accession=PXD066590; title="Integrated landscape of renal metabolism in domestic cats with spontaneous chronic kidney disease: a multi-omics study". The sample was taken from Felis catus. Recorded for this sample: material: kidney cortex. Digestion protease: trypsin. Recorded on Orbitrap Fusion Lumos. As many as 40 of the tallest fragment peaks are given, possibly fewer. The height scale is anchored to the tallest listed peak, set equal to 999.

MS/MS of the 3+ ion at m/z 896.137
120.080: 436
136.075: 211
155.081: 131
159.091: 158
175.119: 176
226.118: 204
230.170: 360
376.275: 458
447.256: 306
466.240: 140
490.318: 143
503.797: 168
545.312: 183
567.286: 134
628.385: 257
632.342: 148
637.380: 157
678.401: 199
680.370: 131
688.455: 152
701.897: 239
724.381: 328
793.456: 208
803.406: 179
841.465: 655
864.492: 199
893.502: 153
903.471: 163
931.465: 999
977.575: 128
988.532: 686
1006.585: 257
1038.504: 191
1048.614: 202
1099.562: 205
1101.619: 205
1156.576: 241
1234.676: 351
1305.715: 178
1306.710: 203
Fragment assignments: y(1) (175.12); y(4) (466.24); y(5) (567.29); y(6) (680.37); y(7) (793.46); y(8) (864.49); y(9) (977.58); y(10) (1048.61); y(12) (1234.68); y(13) (1305.72); b(3) (545.31); b(4) (632.34); b(6) (803.41); b(7) (931.47); b(9) (1099.56); b(10) (1156.58); a(7) (903.47); internal GP (155.08); internal QP (226.12); F immonium (120.08); tag ion (230.17); y(13) iso1 (1306.71)
Ranked matches:
- (+229.16)-DLSSGNQPAGPGAAGEALALLTSFGR - 99%
Intensity explained: 52%
Bond coverage: 16 of 25
Protein: Extended synaptotagmin 1 (ESYT1, A0ABI7ZPZ3)
Position in protein: 35-60
Residues the ladder does not order: D1-S3, G5-N6, P8-A9, P11-A13, G15-E16, S23-G25